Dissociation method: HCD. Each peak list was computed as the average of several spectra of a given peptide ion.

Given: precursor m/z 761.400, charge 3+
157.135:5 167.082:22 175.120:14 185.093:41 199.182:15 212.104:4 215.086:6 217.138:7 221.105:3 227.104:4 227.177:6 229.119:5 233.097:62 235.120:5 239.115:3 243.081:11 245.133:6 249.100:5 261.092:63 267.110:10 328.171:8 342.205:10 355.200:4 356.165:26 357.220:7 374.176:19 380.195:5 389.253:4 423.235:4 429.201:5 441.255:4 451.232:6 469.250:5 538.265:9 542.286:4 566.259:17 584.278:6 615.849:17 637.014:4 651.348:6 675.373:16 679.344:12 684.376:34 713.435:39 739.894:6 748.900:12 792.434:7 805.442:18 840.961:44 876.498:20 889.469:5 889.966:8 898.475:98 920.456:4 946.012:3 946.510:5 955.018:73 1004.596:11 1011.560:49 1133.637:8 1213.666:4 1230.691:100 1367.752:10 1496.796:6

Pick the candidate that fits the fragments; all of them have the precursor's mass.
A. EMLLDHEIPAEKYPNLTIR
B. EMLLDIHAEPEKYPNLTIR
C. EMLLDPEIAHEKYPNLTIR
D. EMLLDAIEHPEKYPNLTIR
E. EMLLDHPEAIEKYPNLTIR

D = EMLLDAIEHPEKYPNLTIR.

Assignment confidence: 99%
Peak labels:
175.120,y1
389.253,y3
713.435,y6
357.220,y6^2
876.498,y7
1004.596,y8
1133.637,y9
1230.691,y10
615.849,y10^2
1367.752,y11
684.376,y11^2
1496.796,y12
748.900,y12^2
805.442,y13^2
840.961,y14^2
898.475,y15^2
955.018,y16^2
637.014,y16^3
1011.560,y17^2
261.092,b2
374.176,b3
1213.666,y10-NH3
675.373,y11-H2O^2
739.894,y12-H2O^2
889.469,y15-H2O^2
889.966,y15-NH3^2
946.012,y16-H2O^2
946.510,y16-NH3^2
243.081,b2-H2O
356.165,b3-H2O
469.250,b4-H2O
584.278,b5-H2O
233.097,a2
199.182,int. LL-CO
212.104,int. PN
217.138,int. ML-CO
227.104,int. PE
227.177,int. LL
229.119,int. LD
235.120,int. HP
239.115,int. EH-CO
245.133,int. ML
249.100,int. EH-H2O
267.110,int. EH
342.205,int. LLD
355.200,int. PEK
380.195,int. IEH
429.201,int. DAIE
451.232,int. AIEH